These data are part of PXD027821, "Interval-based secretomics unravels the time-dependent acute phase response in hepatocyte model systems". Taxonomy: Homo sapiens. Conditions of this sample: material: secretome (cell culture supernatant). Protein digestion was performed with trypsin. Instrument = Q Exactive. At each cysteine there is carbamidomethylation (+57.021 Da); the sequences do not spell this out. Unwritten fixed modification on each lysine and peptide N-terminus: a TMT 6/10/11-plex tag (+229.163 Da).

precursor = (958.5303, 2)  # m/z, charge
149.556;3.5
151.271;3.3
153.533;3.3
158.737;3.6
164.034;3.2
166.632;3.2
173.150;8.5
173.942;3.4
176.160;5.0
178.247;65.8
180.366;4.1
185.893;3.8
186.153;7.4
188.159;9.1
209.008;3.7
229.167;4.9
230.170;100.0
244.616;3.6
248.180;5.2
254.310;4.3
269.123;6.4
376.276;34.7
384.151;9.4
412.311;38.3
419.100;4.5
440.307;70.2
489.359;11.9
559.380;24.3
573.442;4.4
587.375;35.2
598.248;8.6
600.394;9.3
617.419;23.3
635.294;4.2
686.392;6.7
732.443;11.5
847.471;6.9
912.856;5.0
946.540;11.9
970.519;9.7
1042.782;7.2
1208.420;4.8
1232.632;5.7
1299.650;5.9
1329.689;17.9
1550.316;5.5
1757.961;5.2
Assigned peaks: intact tag = 230.170, int(PGN) = 269.123, y1 = 376.276, int(PGND) = 384.151, a2 = 412.311, b2 = 440.307, y2 = 489.359, a3 = 559.380, b3 = 587.375, int(PGNDVD) = 598.248, y3-NH3 = 600.394, y3 = 617.419, y4 = 732.443, y5 = 847.471, y6 = 946.540, b7 = 970.519, y9 = 1232.632, b10 = 1299.650, y10 = 1329.689
Proposed peptide: PLFPGNDVDDQLK (prob. 99%)
Modifications: only the fixed ones | Chemical formula: C81[13C]8H140N18[15N]2O26 | Theoretical neutral mass: 1915.0457 Da | Explained intensity: 69% | Bond coverage: 9 of 12 | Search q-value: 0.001 | Protein match: Cyclin-dependent kinase 5 (CDK5, Q00535) | Residues: 201-213 | Organism: Homo sapiens | Neutral mass: 1915.046 Da | Order not shown by the fragments: P1-L2, G5-D7